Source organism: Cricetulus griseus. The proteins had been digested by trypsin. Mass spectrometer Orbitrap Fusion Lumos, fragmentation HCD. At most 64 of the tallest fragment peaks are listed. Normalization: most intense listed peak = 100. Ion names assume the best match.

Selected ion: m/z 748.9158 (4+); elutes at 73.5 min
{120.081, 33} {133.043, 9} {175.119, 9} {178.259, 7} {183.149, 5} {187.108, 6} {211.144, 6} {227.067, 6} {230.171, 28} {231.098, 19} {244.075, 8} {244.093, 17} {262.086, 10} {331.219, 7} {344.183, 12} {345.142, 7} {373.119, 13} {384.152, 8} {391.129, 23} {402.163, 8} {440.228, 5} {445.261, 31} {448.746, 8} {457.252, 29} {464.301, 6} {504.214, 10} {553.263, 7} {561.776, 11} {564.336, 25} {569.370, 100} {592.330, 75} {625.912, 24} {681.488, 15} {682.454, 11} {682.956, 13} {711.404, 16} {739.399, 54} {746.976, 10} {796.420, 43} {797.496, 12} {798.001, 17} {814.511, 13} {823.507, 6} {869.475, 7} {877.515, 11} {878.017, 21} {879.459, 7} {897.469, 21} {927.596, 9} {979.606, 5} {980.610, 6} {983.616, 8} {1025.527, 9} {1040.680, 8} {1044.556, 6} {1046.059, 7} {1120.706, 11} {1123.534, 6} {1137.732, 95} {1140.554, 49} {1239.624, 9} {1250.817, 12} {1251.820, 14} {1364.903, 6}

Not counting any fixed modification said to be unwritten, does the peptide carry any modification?
Yes, as follows: a TMT 6/10/11-plex tag on the N-terminus, carbamidomethylation on C10 and a TMT 6/10/11-plex tag on K18.

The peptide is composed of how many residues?
22 residues in total.

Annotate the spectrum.
175.119: y1, 457.252: y4, 814.511: y5, 927.596: y6, 464.301: y6^2, 1040.680: y7, 1137.732: y8, 569.370: y8^2, 1250.817: y9, 625.912: y9^2, 682.454: y10^2, 746.976: y11^2, 797.496: y12^2, 877.515: y13^2, 331.219: b1, 445.261: b2, 592.330: b3, 739.399: b4, 796.420: b5, 897.469: b6, 1025.527: b7, 1140.554: b8, 1239.624: b9, 440.228: y4-NH3, 1120.706: y8-NH3, 879.459: b6-H2O, 1123.534: b8-NH3, 564.336: a3, 711.404: a4, 869.475: a6, 183.149: int(LP-CO), 211.144: int(LP), 231.098: int(TE), 244.075: int(C[Carbamidomethyl]T-H2O), 244.093: int(QD), 262.086: int(C[Carbamidomethyl]T), 344.183: int(TEL), 345.142: int(TQD), 373.119: int(C[Carbamidomethyl]TE-H2O), 391.129: int(C[Carbamidomethyl]TE), 402.163: int(GTQD), 504.214: int(C[Carbamidomethyl]TEL), 681.488: int(PLIK[TMT6plex]), 120.081: Imm-F, 133.043: Imm-C(cam), 230.171: intact tag, 682.956: y10^2 iso1, 798.001: y12^2 iso1, 878.017: y13^2 iso1, 1251.820: y9 iso1

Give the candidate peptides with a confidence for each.
[TMT6plex]-TNFFGTQDVC[Carbamidomethyl]TELLPLIK[TMT6plex]PQGR, confident

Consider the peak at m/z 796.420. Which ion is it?
The signal at m/z 796.420 corresponds to b5, namely the first 5 residues (TNFFG), charge 1+.

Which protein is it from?
Carbonyl reductase (NADPH) (CHCR2, Q924V2), residues 113 to 134 (shared; other genes: 3).

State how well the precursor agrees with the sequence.
Error +2.8 ppm vs. calculated m/z 748.9137.

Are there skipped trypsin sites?
Missed cleavages: none.